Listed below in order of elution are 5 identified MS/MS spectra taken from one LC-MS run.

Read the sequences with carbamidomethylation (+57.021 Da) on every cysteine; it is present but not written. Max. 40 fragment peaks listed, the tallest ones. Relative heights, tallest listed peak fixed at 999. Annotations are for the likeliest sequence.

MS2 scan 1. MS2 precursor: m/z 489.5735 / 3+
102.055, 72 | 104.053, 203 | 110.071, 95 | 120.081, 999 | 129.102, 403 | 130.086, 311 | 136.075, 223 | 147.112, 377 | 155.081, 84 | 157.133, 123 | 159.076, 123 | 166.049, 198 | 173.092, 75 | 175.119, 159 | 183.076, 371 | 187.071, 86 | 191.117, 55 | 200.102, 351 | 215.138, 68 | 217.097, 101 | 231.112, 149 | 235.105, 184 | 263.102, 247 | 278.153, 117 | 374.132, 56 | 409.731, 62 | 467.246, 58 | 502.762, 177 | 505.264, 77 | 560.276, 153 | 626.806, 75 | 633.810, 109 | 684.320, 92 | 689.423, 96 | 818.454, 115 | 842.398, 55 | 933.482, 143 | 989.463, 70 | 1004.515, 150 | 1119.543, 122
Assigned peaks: 147.112 (y1 +K); 278.153 (y2 +M); 818.454 (y7); 409.731 (y7++); 933.482 (y8 +D); 467.246 (y8++); 1004.515 (y9 +A); 502.762 (y9++); 1119.543 (y10 +D); 560.276 (y10++); 633.810 (y11++ +F); 200.102 (b2 +AQ); 129.102 (y1-H2O); 130.086 (y1-NH3); 183.076 (b2-NH3); 159.076 (internal DA-CO); 187.071 (internal DA); 235.105 (internal FD-CO); 263.102 (internal FD); 102.055 (Imm-E); 104.053 (Imm-M); 120.081 (Imm-F)
Leading candidate: AQFDADELRAAMK as its M+1 isotope (strong)

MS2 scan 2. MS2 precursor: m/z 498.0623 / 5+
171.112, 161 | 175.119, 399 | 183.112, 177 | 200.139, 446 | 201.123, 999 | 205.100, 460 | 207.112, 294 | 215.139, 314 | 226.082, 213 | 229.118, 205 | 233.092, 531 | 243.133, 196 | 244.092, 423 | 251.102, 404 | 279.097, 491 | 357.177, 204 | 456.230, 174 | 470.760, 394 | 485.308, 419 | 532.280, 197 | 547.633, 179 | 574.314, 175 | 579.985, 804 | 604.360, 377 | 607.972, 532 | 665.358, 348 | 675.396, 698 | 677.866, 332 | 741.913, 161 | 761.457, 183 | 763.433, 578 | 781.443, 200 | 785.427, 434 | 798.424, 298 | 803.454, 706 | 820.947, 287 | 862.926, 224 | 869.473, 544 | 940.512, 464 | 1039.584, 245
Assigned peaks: 175.119 (y1 +R); 604.360 (y5); 675.396 (y6 +A); 803.454 (y7 +Q); 940.512 (y8 +H); 470.760 (y8++); 1039.584 (y9 +V); 677.866 (y12++ +DSI); 741.913 (y13++ +K); 785.427 (y14++ +S); 820.947 (y15++ +A); 547.633 (y15+++); 869.473 (y16++ +P); 579.985 (y16+++); 279.097 (b2 +YD); 200.139 (y3-NH3++); 251.102 (a2); 183.112 (internal SI-H2O); 201.123 (internal SI); 215.139 (internal LE-CO); 226.082 (internal EN-H2O); 229.118 (internal DL); 243.133 (internal LE); 244.092 (internal EN); 357.177 (internal LEN)
Leading candidate: YDLENLPASKDSIVHQAGMLKR as its M+1 isotope (strong)

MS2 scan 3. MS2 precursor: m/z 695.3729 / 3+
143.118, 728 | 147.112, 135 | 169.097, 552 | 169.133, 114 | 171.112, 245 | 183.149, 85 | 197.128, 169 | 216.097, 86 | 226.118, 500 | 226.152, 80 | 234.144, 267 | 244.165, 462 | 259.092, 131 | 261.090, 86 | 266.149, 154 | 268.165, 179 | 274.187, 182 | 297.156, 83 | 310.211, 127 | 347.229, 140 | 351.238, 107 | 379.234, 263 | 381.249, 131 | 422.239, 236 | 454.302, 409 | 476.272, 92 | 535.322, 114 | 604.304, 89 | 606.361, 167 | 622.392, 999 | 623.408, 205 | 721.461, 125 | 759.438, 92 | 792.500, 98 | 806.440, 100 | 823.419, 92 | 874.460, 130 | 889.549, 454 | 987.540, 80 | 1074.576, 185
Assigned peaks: 147.112 (y1 +K); 244.165 (y2 +P); 454.302 (y4 +PL); 622.392 (y6 +PA); 721.461 (y7 +V); 792.500 (y8 +A); 889.549 (y9 +P); 806.440 (b8); 604.304 (b6-H2O); 266.149 (internal PAP); 268.165 (internal PAV); 297.156 (internal APQ); 310.211 (internal PVI); 379.234 (internal PAPL); 381.249 (internal PVIA); 422.239 (internal PQPV); 535.322 (internal PQPVI); 606.361 (internal PQPVIA)
Leading candidate: EAPQPVIAMEEPAVPAPLPK (strong)
Likely co-fragmented peptide: AGSVSLDSVLADVR, charge 2, m/z 694.87; its peaks: 216.097 (b3); 274.187 (y2); 759.438 (y7); 874.460 (y8); 987.540 (y9); 1074.576 (y10)

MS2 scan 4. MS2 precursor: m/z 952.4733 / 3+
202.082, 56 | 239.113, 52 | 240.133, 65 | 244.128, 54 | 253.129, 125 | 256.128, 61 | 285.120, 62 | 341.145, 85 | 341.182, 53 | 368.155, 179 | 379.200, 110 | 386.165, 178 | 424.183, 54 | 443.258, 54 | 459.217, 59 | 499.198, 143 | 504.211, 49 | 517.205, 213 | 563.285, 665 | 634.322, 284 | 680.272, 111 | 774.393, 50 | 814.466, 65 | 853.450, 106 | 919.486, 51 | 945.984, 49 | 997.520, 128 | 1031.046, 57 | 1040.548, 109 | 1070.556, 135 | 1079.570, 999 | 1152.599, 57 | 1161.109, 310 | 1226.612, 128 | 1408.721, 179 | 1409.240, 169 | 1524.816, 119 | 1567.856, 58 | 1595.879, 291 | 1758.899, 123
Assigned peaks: 379.200 (y3 +TMK); 563.285 (y5 +PS); 634.322 (y6 +A); 919.486 (y9 +TAL); 945.984 (y17++); 1031.046 (y19++ +GI); 1079.570 (y20++ +P); 1161.109 (y21++ +Y); 1226.612 (y22++ +M); 202.082 (b3 +SGG); 1070.556 (y20-H2O++); 1152.599 (y21-NH3++); 285.120 (b4-H2O); 386.165 (b5-H2O); 517.205 (b6-H2O); 680.272 (b7-H2O); 256.128 (internal APS)
Leading candidate: SGGTTMYPGIADRMQKEITALAPSTMK (strong)

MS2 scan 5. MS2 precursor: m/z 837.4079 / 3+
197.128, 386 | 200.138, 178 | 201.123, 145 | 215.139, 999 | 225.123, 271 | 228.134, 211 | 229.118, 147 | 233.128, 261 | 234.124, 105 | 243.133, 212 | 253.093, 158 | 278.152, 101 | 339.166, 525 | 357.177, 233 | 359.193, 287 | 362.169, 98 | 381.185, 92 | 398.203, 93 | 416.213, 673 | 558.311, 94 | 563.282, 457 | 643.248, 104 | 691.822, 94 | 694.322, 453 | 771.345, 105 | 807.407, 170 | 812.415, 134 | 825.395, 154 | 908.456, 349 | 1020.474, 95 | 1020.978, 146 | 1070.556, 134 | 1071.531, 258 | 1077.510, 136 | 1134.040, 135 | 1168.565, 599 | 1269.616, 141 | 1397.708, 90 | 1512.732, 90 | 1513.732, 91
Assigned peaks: 359.193 (y3 +PDK); 416.213 (y4 +G); 563.282 (y5 +F); 694.322 (y6 +M); 807.407 (y7 +I); 908.456 (y8 +T); 1071.531 (y9 +Y); 1168.565 (y10 +P); 1269.616 (y11 +T); 1397.708 (y12 +K); 1512.732 (y13 +D); 825.395 (y14++ +H); 1020.474 (y17++ +DQF); 1134.040 (y19++ +NL); 243.133 (b2 +EL); 357.177 (b3 +N); 398.203 (y4-H2O); 225.123 (b2-H2O); 339.166 (b3-H2O); 215.139 (a2); 200.138 (internal LN-CO); 201.123 (internal LD-CO); 228.134 (internal LN); 229.118 (internal LD); 253.093 (internal HD); 362.169 (internal TPY); 381.185 (internal HDK); 1020.978 (y17++ isotope); 1513.732 (y13 isotope)
Leading candidate: ELNLDQFHDKTPYTIMFGPDK as its M+1 isotope (strong)

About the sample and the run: Biological source: Homo sapiens. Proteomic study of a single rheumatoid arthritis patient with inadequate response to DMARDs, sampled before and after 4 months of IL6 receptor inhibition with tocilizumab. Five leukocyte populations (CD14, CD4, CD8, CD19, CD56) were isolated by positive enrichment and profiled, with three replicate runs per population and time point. Recorded for this sample: clinical group: rheumatoid arthritis; material: CD4+ T cells; treatment: tocilizumab; time: 4 months; method: LC-MS/MS Q Exactive. Fragmented by HCD.